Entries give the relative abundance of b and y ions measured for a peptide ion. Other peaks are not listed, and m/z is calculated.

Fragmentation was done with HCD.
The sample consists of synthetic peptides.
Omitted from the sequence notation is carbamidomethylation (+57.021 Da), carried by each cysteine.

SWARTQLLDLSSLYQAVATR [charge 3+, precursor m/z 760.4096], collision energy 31
175.119	12	y_1
274.119	16	b_2
276.167	13	y_2
347.204	32	y_3
365.685	3	b_6++
404.719	4	y_7++
422.227	8	b_7++
446.272	24	y_4
478.769	5	b_8++
501.257	4	b_4
517.309	44	y_5
536.283	39	b_9++
592.825	15	b_10++
602.305	3	b_5
636.341	6	b_11++
645.368	50	y_6
662.349	8	y_12++
730.363	14	b_6
736.399	1	b_13++
808.431	100	y_7
843.447	24	b_7
917.478	4	b_16++
921.515	25	y_8
956.531	18	b_8
1003.555	7	y_18++
1008.547	30	y_9
1071.558	48	b_9
1095.579	29	y_10
1096.595	15	y_19++
1184.642	8	b_10
1208.663	5	y_11
1271.674	5	b_11
1323.690	6	y_12
1358.706	4	b_12
1471.790	4	b_13

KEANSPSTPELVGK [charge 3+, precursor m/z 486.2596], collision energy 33
147.113	17	y_1
204.134	38	y_2
258.145	5	b_2
265.632	2	b_5++
303.203	30	y_3
321.695	82	y_6++
329.182	5	b_3
357.674	1	b_7++
372.219	5	y_7++
408.198	2	b_8++
416.287	29	y_4
443.225	10	b_4
464.261	5	y_9++
530.257	57	b_5
545.329	20	y_5
627.310	4	b_6
642.382	100	y_6
714.342	14	b_7
743.430	12	y_7
815.389	5	b_8
830.462	12	y_8
927.515	2	y_9
1041.485	1	b_10

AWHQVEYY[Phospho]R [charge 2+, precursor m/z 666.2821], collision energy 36
175.119	46	y_1
258.124	3	b_2
395.183	35	b_3
523.241	5	b_4
537.724	57	y_7++
581.212	22	y_3
710.255	43	y_4
809.323	100	y_5
937.382	16	y_6
1074.440	31	y_7

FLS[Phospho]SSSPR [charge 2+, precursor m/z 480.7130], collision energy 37
175.119	75	y_1
261.160	25	b_2
272.172	35	y_2
359.204	27	y_3
428.158	4	b_3
446.236	51	y_4
533.268	100	y_5
700.266	18	y_6

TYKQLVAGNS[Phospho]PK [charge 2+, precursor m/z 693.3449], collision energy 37
147.113	36	y_1
244.166	100	y_2
265.118	19	b_2
521.272	46	b_4
582.228	29	y_5
653.265	62	y_6
752.334	44	y_7
865.418	46	y_8